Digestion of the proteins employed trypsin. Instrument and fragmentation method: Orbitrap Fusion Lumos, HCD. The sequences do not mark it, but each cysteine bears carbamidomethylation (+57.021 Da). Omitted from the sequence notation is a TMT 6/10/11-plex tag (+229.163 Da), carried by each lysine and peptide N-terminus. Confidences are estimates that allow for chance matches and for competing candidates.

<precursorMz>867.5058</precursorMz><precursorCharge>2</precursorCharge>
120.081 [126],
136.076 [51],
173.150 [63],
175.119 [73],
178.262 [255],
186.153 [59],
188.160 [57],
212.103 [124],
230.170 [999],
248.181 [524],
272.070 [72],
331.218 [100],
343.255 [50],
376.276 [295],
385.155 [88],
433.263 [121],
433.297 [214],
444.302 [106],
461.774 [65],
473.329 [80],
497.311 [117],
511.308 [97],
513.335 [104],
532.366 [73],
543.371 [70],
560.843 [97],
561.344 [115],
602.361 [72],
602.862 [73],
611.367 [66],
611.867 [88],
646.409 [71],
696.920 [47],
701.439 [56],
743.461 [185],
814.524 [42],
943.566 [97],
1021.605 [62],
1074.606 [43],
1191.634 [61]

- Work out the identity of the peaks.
  376.276 y(1); 513.335 y(2); 1191.634 y(8); 331.218 b(1); 444.302 b(2); 543.371 b(3); 701.439 b(5); 814.524 b(6); 943.566 b(7); 1074.606 b(8); 120.081 imm F; 230.170 cleaved tag

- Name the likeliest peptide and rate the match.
  - TIVTGIEMFHK: almost certain
Probable second peptide in the scan: YKDGVVTIGCVGFPNVGK (3+), giving 433.297 y(2); 532.366 y(3); 646.409 y(4); 743.461 y(5); 1021.605 b(5)